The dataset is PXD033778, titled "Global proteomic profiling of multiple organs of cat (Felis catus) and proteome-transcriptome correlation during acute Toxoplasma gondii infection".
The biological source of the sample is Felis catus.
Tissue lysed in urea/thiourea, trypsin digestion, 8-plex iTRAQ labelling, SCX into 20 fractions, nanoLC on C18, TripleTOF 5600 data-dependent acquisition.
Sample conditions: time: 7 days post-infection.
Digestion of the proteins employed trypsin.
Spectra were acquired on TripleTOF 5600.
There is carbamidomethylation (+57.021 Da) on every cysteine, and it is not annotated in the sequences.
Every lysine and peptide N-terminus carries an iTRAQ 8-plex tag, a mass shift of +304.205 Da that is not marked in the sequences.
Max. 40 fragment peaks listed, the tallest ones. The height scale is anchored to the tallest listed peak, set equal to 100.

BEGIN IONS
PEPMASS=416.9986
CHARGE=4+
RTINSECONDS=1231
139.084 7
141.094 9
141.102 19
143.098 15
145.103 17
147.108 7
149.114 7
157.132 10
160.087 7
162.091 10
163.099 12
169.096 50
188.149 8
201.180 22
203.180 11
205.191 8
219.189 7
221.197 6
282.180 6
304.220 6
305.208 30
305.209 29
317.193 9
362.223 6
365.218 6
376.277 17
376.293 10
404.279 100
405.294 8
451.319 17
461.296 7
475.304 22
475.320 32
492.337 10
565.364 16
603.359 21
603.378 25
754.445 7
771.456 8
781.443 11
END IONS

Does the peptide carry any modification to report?
Nope.

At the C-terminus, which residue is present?
That is lysine (K).

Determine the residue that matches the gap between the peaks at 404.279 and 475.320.
The spacing comes out at 71.041. That corresponds to alanine (A), residue mass 71.037.

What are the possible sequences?
VAQPAITDNK
Reliability: almost certain
Not ruled out: none in contention

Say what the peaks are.
282.180 → PAI internal
404.279 → b1
451.319 → y1
475.320 → b2
565.364 → y2
603.378 → b3
754.445 → b5-NH3
781.443 → y4

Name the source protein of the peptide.
Calponin-homology (CH) domain-containing protein (FLNA, A0ABI7VSR4), residues 1815 to 1824.

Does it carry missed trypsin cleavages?
Missed cleavages: none.